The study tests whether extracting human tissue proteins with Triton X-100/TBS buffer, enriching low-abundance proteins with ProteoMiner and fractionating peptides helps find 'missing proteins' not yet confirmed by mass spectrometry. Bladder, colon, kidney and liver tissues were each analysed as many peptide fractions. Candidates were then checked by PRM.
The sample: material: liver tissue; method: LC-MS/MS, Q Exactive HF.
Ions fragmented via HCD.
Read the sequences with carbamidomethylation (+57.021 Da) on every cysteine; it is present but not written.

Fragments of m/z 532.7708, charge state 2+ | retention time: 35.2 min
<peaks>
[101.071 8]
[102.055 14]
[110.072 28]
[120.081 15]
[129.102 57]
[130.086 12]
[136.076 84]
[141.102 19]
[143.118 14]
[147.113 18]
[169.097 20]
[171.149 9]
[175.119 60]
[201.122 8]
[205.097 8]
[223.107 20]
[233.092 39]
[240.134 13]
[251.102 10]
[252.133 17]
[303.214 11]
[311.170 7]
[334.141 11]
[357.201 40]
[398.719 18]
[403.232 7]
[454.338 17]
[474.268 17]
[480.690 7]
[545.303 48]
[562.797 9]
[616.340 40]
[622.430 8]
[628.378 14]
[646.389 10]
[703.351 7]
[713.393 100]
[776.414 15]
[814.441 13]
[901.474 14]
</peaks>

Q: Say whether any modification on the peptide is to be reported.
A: No modifications to list.

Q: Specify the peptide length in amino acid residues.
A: 10 residues long.

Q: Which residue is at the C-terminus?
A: Arginine [R].

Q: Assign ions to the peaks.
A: 175.119 = y1, 403.232 = y3, 474.268 = y4, 545.303 = y5, 616.340 = y6, 713.393 = y7, 357.201 = y7^2, 814.441 = y8, 901.474 = y9, 251.102 = b2, 398.719 = y8-H2O^2, 233.092 = b2-H2O, 334.141 = b3-H2O, 223.107 = a2, 141.102 = int(PA-CO), 169.097 = int(PA), 240.134 = int(PAA), 311.170 = int(PAAA), 136.076 = Y immonium

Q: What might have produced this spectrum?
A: YSTPAAALDR, 99%